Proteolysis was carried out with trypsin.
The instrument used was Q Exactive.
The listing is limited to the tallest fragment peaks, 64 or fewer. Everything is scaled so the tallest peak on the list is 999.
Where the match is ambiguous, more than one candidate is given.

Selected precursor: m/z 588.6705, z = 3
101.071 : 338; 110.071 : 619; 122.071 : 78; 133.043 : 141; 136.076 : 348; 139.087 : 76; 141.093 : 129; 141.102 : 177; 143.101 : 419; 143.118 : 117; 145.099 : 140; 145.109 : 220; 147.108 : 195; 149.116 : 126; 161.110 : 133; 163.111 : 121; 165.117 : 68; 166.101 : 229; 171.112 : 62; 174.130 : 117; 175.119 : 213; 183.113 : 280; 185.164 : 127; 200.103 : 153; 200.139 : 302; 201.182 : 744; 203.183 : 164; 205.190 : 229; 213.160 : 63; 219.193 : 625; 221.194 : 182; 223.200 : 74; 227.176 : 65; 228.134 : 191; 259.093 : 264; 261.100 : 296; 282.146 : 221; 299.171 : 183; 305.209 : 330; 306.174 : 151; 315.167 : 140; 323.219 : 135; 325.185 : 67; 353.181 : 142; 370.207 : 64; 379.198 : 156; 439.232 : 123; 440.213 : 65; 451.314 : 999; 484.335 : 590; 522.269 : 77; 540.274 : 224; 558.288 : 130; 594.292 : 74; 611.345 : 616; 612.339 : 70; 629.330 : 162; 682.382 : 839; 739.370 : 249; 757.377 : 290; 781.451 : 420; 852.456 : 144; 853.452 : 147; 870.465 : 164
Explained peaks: y1 +K(+304.21) at 451.314, y2 +C(+57.02) at 611.345, y2++ at 306.174, y3 +A at 682.382, y4 +V at 781.451, b2 +QV at 228.134, b3 +A at 299.171, b4 +A at 370.207, b6 +ST at 558.288, b7 +A at 629.330, b8 +Q at 757.377, b9 +L at 870.465, b3-NH3 at 282.146, b4-NH3 at 353.181, b5-H2O at 439.232, b5-NH3 at 440.213, b6-H2O at 540.274, b8-H2O at 739.370, b9-H2O at 852.456, b9-NH3 at 853.452, a1 at 101.071, a2 at 200.139, internal-VA-CO at 143.118, internal-VA at 171.112, internal-LV-CO at 185.164, internal-AQ at 200.103, internal-LV at 213.160, internal-LL at 227.176, Imm-C(cam) at 133.043, intact tag at 305.209
Likeliest peptide: QVAASTAQLLVAC(+57.02)K(+304.21) (very strong, 99%)
PTMs: carbamidomethylation on C13 and an iTRAQ 8-plex tag on K14
Elemental formula: C69[13C]7H134N21[15N]O23S
Calculated monoisotopic mass: 1762.9918 Da
Error: -1.2 ppm
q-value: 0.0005